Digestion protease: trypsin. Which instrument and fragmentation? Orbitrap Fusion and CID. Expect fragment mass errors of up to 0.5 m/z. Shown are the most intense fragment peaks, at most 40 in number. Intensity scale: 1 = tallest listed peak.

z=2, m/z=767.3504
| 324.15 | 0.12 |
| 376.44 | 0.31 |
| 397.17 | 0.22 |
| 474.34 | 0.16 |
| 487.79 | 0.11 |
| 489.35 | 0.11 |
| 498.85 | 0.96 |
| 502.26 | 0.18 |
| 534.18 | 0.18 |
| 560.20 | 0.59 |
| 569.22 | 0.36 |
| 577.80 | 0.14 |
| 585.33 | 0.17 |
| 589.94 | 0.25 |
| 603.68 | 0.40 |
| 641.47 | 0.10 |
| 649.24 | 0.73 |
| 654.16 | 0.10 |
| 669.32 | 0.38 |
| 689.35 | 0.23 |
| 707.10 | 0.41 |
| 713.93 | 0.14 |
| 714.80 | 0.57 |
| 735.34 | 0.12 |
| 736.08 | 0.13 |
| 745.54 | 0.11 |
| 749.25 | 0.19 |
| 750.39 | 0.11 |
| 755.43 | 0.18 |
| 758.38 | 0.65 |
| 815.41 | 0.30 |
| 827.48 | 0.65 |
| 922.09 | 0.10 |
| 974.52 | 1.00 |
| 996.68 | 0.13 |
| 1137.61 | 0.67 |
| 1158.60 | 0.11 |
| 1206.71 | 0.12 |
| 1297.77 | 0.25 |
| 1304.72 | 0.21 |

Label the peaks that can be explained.
974.52 -> b7 | 1137.61 -> b8 | 827.48 -> b6 | 758.38 -> p-H2O(2+) | 560.20 -> y4 | 707.10 -> y5 | 1297.77 -> b9 | 689.35 -> y5-H2O | 397.17 -> y3 | 502.26 -> b3 | 474.34 -> a3

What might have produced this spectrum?
  [+229.1629]-GQSPDLFYC[+57.0215]MS (prob. 99%)